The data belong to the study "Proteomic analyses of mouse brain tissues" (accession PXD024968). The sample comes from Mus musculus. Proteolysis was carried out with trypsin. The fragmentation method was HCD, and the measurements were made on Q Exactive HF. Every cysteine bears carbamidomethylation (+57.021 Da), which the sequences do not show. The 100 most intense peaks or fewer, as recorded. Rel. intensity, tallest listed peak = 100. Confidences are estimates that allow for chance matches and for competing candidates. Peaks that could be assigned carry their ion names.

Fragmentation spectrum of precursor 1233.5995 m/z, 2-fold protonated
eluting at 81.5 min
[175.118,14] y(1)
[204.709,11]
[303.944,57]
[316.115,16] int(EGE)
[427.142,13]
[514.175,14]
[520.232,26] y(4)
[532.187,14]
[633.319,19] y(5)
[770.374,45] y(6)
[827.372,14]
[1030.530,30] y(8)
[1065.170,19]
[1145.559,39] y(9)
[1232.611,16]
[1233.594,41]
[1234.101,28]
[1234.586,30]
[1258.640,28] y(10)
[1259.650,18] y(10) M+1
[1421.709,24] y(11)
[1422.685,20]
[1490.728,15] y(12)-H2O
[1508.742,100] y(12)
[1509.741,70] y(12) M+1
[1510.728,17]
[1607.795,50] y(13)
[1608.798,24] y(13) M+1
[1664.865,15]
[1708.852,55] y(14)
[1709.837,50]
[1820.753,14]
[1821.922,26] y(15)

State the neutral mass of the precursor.
2465.184 Da, found by subtracting 1.00728 from the m/z and multiplying the difference by 2.

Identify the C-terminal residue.
That is arginine (R).

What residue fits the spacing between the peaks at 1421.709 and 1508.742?
The gap amounts to 87.033; the matching residue is serine (S) at residue mass 87.032.

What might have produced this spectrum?
1. ISEGEELTVSYIDFLHLSEER: 0.99

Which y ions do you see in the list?
y1, y4, y5, y6, y8, y9, y10, y11, y12, y13, y14 and y15.